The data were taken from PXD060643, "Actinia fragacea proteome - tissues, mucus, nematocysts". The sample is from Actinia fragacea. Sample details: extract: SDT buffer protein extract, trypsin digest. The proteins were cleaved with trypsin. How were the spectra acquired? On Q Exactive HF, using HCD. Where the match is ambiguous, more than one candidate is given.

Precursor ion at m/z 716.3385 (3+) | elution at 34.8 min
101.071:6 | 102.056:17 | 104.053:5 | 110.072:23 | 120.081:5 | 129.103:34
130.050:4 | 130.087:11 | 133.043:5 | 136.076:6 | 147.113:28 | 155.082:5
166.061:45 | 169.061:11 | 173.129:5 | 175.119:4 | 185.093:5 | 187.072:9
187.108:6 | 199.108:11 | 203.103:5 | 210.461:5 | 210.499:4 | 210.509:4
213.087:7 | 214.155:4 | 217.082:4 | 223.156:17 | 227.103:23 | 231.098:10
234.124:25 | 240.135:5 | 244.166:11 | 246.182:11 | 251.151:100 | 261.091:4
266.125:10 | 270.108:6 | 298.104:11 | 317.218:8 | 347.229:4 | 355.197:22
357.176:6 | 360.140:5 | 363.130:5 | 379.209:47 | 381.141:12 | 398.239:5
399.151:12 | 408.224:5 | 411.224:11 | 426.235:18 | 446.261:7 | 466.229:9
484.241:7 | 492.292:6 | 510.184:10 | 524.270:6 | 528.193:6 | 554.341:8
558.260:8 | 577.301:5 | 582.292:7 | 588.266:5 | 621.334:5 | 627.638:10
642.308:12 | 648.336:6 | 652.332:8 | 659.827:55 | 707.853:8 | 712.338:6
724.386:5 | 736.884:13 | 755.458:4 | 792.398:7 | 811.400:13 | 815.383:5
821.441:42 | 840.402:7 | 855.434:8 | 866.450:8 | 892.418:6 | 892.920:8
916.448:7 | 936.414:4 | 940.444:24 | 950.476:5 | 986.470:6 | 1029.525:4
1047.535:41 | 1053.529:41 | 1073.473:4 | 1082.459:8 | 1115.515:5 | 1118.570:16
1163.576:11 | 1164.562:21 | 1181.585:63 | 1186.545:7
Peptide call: EGETEEPEKAPEPTEFTVK (0.99)
Calculated mass: 2145.9954 Da
Intensity explained: 30%
Precursor neutral mass: 2145.994 Da
Ion assignments:
821.441 → y7
1047.535 → y9
129.103 → y1-H2O
147.113 → y1
355.197 → int. PEK
426.235 → int. PEKA
102.056 → a1
1118.570 → y10
736.884 → y13²⁺
399.151 → b4-H2O
298.104 → b3-H2O
169.061 → b2-H2O
130.087 → y1-NH3
246.182 → y2
411.224 → y7²⁺
187.072 → b2
652.332 → int. PEKAPE
1082.459 → b10-H2O
792.398 → y14-H2O²⁺
484.241 → int. EPEK
916.448 → y16²⁺
528.193 → b5-H2O
524.270 → y9²⁺
360.140 → int. ETE
724.386 → y6
950.476 → y8
120.081 → imm(F)
347.229 → y3
1029.525 → y9-H2O
Probably mixed in: IHQIEYAMEAVK (2+), giving b2 251.151, y3 317.218, b3 379.209, y4 446.261, b4 492.292, y5 577.301, b5 621.334, y6 648.336, y7 811.400, b7 855.434, y8 940.444, b8 986.470, y9 1053.529, b9 1115.515, y10 1181.585